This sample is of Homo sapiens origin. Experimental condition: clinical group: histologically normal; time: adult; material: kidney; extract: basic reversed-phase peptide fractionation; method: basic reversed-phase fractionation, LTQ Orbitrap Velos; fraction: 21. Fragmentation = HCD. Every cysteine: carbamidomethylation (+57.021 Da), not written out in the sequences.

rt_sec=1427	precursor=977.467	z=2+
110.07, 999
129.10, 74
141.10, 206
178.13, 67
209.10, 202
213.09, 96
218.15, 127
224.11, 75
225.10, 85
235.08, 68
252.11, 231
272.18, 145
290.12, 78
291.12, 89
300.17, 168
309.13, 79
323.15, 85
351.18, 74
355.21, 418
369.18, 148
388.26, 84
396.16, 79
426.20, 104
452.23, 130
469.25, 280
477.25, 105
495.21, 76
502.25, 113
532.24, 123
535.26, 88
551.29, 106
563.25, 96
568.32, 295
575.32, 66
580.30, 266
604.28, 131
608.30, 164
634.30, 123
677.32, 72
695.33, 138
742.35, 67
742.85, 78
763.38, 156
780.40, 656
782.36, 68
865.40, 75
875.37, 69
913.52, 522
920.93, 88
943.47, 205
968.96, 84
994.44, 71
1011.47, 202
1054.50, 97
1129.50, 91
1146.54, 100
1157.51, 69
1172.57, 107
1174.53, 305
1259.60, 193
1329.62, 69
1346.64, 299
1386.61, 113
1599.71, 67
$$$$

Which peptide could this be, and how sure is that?
IWGNHSSTQYPDVNHAK (99%)

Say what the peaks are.
110.07 imm(H) | 129.10 y1-H2O | 209.10 int HA | 213.09 int PD | 218.15 y2 | 224.11 int NH-CO | 225.10 int HS | 252.11 int NH | 272.18 a2 | 300.17 b2 | 309.13 int GNH | 323.15 int NHA | 351.18 int VNH | 355.21 y3 | 396.16 int GNHS | 426.20 int PDVN | 452.23 y4-NH3 | 469.25 y4 | 495.21 int WGNH | 551.29 y5-NH3 | 568.32 y5 | 580.30 a5 | 608.30 b5 | 634.30 int PDVNHA | 677.32 b6-H2O | 695.33 b6 | 742.35 y13 2+ | 742.85 y13 2+ isotope | 763.38 y7-NH3 | 780.40 y7 | 782.36 b7 | 865.40 b8-H2O | 920.93 y16 2+ | 943.47 y8 | 968.96 precursor-NH3 2+ | 994.44 b9-NH3 | 1011.47 b9 | 1054.50 y9-NH3 | 1146.54 a10 | 1157.51 b10-NH3 | 1172.57 y10 | 1174.53 b10 | 1259.60 y11 | 1329.62 y12-NH3 | 1346.64 y12 | 1386.61 b12 | 1599.71 b14

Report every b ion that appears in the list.
b2, b5, b6, b7, b9, b10, b12 and b14.

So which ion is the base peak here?
The peak at m/z 110.07 is the ion imm(H), which here means the immonium ion of histidine.

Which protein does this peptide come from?
Malate dehydrogenase, cytoplasmic (MDH1, P40925), residues 183 to 199.

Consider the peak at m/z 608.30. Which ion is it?
The annotation at m/z 608.30 is b5, which stands for the first 5 residues (IWGNH), charge 1+.